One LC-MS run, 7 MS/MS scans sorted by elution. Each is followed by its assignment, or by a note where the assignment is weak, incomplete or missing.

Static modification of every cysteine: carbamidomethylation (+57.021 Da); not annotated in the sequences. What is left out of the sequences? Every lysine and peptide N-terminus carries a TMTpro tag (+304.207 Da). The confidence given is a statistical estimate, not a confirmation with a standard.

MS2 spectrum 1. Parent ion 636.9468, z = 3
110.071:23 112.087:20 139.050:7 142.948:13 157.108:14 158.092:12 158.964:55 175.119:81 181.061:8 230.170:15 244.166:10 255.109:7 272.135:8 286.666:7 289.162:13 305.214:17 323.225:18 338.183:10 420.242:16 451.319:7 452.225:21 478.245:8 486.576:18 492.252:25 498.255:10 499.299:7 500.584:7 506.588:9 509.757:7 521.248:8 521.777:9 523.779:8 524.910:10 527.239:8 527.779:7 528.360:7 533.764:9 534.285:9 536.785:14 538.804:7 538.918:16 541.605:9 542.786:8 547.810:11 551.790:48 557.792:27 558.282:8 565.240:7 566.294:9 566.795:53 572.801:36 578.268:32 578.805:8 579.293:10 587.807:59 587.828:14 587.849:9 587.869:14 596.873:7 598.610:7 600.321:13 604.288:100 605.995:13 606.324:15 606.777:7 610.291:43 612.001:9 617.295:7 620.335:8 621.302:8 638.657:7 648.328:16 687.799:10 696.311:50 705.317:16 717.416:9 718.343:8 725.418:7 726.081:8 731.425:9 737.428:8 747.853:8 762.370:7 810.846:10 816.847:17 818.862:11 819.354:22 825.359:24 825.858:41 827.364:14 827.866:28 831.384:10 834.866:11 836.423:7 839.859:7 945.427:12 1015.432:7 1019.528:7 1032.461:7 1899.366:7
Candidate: DNNNSNNRGS(+79.97)YNR
Match confidence: very strong
Runners-up: n/a
Modifications: phosphorylation on S10 | Order not shown by the fragments: S5-R8, G9-S10
Assigned peaks:
* 604.288 = prec-H3PO4^3
* 175.119 = y1
* 696.311 = y12-H3PO4^2
* 578.268 = y5-H3PO4
* 452.225 = y3
* 112.087 = imm R-NH3
* 305.214 = whole tag
* 420.242 = b1
* 648.328 = b3
* 157.108 = y1-H2O
* 289.162 = y2
* 158.092 = y1-NH3
* 945.427 = b6-H2O
* 810.846 = b11^2
* 831.384 = b5-H2O
* 534.285 = b2
* 521.248 = y4-H3PO4
* 620.335 = a3
* 272.135 = y2-NH3
* 617.295 = b8^2
* 762.370 = b4

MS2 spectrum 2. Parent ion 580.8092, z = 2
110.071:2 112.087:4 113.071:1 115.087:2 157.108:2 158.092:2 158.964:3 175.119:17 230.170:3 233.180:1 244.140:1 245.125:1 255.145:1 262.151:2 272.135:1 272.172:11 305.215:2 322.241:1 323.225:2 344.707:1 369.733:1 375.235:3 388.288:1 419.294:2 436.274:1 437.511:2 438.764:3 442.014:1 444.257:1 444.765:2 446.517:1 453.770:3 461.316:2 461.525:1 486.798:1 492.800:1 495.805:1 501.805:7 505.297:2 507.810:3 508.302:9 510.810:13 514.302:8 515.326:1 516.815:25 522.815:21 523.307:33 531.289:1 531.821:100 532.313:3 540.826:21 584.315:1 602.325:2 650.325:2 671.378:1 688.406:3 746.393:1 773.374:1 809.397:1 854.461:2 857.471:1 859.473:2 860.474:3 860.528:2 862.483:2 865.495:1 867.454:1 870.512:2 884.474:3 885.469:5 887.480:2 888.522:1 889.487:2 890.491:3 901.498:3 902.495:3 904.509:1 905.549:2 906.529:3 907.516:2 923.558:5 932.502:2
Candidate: RASS(+79.97)LSR
Match confidence: strong
Runners-up: RAS(+79.97)SLSR, very weak
The fragments leave the site open.
Modifications: phosphorylation on S4 | Order not shown by the fragments: A2-S4
Assigned peaks, assuming the first:
* 531.821 = prec-H3PO4^2
* 175.119 = y1
* 112.087 = imm R-NH3
* 375.235 = y3
* 688.406 = b4-H3PO4
* 305.215 = whole tag
* 444.765 = b6-H3PO4^2
* 461.316 = b1
* 602.325 = y6-H3PO4
* 157.108 = y1-H2O
* 158.092 = y1-NH3
* 262.151 = y2
* 888.522 = b6-H3PO4
* 515.326 = b2-NH3
* 245.125 = y2-NH3
* 244.140 = y2-H2O
* 344.707 = b4-H3PO4^2
* 444.257 = y4-H3PO4
* 531.289 = y5-H3PO4

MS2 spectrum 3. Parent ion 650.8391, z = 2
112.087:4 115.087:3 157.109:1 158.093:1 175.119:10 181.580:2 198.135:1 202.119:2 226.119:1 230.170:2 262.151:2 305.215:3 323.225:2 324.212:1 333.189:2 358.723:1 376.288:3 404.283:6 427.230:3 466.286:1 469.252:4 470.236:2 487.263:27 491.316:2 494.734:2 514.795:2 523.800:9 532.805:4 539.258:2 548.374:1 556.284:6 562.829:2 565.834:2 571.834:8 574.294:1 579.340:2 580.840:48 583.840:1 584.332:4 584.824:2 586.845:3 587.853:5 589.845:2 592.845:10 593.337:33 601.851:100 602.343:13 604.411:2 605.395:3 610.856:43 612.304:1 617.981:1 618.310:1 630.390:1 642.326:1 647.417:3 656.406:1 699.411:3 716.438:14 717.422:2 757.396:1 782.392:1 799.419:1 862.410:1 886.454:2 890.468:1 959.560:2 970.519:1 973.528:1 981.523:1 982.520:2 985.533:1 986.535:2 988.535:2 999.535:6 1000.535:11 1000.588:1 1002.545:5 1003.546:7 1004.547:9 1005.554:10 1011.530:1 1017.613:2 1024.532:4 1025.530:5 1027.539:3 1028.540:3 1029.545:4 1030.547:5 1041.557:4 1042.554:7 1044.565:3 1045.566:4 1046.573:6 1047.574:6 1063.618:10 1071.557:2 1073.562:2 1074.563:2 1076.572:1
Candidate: VSRS(+79.97)PGASR
Match confidence: very strong
Runners-up: n/a
Modifications: phosphorylation on S4 | Order not shown by the fragments: P5-G6
Assigned peaks:
* 601.851 = prec-H3PO4^2
* 487.263 = y5
* 716.438 = b4-H3PO4
* 175.119 = y1
* 404.283 = b1
* 556.284 = y6-H3PO4
* 469.252 = y5-H2O
* 112.087 = imm R-NH3
* 647.417 = b3
* 376.288 = a1
* 305.215 = whole tag
* 262.151 = y2
* 491.316 = b2
* 514.795 = b8-H3PO4^2
* 470.236 = y5-NH3
* 333.189 = y3
* 157.109 = y1-H2O
* 158.093 = y1-NH3
* 358.723 = b4-H3PO4^2
* 630.390 = b3-NH3
* 226.119 = int. PGA
* 642.326 = prec-NH3^2
* 799.419 = y8-H3PO4

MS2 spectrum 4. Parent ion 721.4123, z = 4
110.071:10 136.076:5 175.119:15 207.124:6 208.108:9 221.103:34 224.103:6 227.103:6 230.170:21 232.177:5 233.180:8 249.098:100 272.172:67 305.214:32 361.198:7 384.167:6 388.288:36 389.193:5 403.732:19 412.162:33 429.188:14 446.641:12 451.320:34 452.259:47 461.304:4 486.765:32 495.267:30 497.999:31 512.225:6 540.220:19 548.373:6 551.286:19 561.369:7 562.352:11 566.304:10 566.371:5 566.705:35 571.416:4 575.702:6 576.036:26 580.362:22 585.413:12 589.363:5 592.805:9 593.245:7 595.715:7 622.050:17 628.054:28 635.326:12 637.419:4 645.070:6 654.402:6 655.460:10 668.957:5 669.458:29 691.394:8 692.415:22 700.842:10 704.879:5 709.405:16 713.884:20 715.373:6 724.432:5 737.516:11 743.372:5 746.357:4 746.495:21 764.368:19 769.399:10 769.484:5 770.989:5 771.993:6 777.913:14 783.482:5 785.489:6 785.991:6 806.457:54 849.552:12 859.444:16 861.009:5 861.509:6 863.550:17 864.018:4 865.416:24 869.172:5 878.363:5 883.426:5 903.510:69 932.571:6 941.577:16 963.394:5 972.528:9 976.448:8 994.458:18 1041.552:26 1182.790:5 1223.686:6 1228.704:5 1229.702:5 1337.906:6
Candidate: KKPAPGPHSS(+79.97)PPEEK
Match confidence: strong
Runners-up: n/a
Modifications: phosphorylation on S10 | Order not shown by the fragments: P3-A4, P5-G6, P7-H8, S9-S10
Assigned peaks:
* 903.510 = y5
* 806.457 = y4
* 452.259 = y5^2
* 451.320 = y1
* 305.214 = whole tag
* 486.765 = y6-H3PO4^2
* 497.999 = b6^3
* 669.458 = b4^2
* 576.036 = b8^3
* 580.362 = y2
* 746.495 = b6^2
* 403.732 = y4^2
* 764.368 = y11-H2O^2
* 863.550 = b8^2
* 941.577 = b10-H3PO4^2
* 709.405 = y3
* 446.641 = b4^3
* 585.413 = b2^2
* 562.352 = y2-H2O
* 737.516 = b1
* 110.071 = imm H
* 972.528 = y6-H3PO4
* 691.394 = y3-H2O
* 1337.906 = b4
* 389.193 = int. PGPH

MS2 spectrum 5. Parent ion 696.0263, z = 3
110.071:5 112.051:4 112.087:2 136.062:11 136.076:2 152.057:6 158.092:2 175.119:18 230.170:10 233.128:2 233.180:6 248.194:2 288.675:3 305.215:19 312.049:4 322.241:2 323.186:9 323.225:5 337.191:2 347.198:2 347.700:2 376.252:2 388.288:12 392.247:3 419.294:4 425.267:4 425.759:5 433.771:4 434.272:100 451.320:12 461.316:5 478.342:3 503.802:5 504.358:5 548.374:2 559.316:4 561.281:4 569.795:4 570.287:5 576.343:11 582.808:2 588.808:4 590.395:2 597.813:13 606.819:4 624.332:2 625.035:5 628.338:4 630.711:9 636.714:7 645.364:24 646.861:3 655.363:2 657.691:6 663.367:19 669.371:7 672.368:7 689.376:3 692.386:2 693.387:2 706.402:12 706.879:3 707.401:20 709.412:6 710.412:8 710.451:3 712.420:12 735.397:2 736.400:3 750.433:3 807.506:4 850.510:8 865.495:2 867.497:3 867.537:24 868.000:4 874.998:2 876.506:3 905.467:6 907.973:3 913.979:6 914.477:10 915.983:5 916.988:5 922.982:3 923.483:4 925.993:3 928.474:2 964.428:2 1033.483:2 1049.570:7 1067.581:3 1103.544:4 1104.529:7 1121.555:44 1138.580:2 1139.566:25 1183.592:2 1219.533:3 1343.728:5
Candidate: RDS(+79.97)PTYDPYKR
Match confidence: very strong
Runners-up: n/a
Modifications: phosphorylation on S3 | Order not shown by the fragments: P4-D7, P8-K10
Assigned peaks:
* 434.272 = y4^2
* 1121.555 = b7-H3PO4
* 867.537 = y4
* 645.364 = b3-H3PO4
* 663.367 = prec-H3PO4^3
* 305.215 = whole tag
* 175.119 = y1
* 576.343 = b2
* 323.186 = b3-H3PO4^2
* 850.510 = y4-NH3
* 672.368 = y8^2
* 461.316 = b1
* 1343.728 = y8
* 425.759 = y4-NH3^2
* 561.281 = b7-H3PO4^2
* 559.316 = b2-NH3
* 706.879 = y9-H3PO4^2
* 288.675 = b2^2
* 1219.533 = b7
* 590.395 = y2-NH3
* 136.076 = imm Y
* 112.087 = imm R-NH3
* 158.092 = y1-NH3

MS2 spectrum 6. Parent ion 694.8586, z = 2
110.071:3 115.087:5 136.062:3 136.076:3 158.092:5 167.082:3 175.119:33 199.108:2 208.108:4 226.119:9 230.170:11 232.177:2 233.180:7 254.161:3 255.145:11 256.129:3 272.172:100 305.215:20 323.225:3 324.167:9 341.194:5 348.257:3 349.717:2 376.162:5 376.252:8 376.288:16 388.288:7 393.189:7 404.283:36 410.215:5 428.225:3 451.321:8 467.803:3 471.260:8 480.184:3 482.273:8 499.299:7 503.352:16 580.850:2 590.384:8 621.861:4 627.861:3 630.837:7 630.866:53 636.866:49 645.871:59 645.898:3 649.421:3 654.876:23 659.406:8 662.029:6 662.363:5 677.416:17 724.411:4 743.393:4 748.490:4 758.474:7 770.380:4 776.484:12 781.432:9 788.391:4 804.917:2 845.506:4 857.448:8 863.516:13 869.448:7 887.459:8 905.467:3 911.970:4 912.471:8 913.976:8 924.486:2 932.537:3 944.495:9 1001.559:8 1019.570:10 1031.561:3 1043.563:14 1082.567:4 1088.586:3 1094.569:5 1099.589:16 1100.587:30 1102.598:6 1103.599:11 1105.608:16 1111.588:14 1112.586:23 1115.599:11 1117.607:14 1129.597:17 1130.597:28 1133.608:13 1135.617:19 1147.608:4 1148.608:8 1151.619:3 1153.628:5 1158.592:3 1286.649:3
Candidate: VVSSVSSS(+79.97)PR
Match confidence: very strong
Runners-up: n/a
Modifications: phosphorylation on S8 | Order not shown by the fragments: S7-S8
Assigned peaks:
* 272.172 = y2
* 645.871 = prec-H3PO4^2
* 404.283 = b1
* 175.119 = y1
* 305.215 = whole tag
* 677.416 = b4
* 503.352 = b2
* 376.288 = a1
* 863.516 = b6
* 776.484 = b5
* 255.145 = y2-NH3
* 1019.570 = b8-H3PO4
* 590.384 = b3
* 659.406 = b4-H2O
* 887.459 = y9-H3PO4
* 758.474 = b5-H2O
* 158.092 = y1-NH3
* 341.194 = y3-H3PO4
* 845.506 = b6-H2O
* 748.490 = a5
* 788.391 = y8-H3PO4
* 254.161 = y2-H2O
* 649.421 = a4
* 932.537 = b7-H2O
* 428.225 = y4-H3PO4

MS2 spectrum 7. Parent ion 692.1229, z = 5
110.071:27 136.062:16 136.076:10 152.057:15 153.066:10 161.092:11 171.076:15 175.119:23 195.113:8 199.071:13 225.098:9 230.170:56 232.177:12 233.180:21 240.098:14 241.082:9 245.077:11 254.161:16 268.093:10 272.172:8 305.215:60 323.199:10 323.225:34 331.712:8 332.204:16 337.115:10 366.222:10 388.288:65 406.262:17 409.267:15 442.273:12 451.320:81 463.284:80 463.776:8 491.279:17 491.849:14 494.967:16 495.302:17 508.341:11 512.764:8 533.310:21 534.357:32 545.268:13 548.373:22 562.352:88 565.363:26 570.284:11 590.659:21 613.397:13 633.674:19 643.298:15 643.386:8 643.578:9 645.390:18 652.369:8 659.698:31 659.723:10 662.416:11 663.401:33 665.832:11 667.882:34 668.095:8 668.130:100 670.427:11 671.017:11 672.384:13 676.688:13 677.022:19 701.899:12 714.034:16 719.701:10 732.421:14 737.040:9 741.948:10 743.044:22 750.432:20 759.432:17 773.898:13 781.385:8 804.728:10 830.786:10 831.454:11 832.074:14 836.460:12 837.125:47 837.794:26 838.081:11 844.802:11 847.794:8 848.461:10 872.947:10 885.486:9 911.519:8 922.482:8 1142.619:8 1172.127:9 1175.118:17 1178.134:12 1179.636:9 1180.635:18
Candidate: TGVTSTS(+79.97)DS(+79.97)EEEGDDQEGEKKR
Match confidence: weak
Runners-up: TGVTST(+79.97)S(+79.97)DSEEEGDDQEGEKKR, very weak; TGVTST(+79.97)SDS(+79.97)EEEGDDQEGEKKR, very weak
The fragments leave the site open.
Assigned peaks, assuming the first:
* 562.352 = b3
* 463.284 = b2
* 305.215 = whole tag
* 663.401 = b4
* 534.357 = a3
* 175.119 = y1
* 533.310 = y8^3
* 590.659 = y10^3
* 750.432 = b5
* 677.022 = y12^3 isotope
* 633.674 = y11^3
* 645.390 = b4-H2O
* 495.302 = y7^3 isotope
* 406.262 = b1
* 494.967 = y7^3
* 409.267 = y5^3
* 732.421 = b5-H2O
* 676.688 = y12^3
* 613.397 = y5^2
* 741.948 = y7^2
* 719.701 = y13^3
* 848.461 = y9-NH3^2
* 885.486 = y10^2

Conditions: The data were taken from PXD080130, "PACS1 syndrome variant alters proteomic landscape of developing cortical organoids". Sample origin: Homo sapiens. Organoids were sonicated and digested with trypsin on S-Traps, then labelled in five TMTpro 16-plexes with a pooled reference channel. Peptides were split for high-pH reverse-phase fractionation (8 fractions) and Fe-NTA phosphopeptide enrichment (5 fractions), then analysed on an Orbitrap Fusion Lumos. The sample: material: cortical organoids. Proteolysis was carried out with trypsin. The spectra come from Orbitrap Fusion Lumos, and fragmentation was by HCD.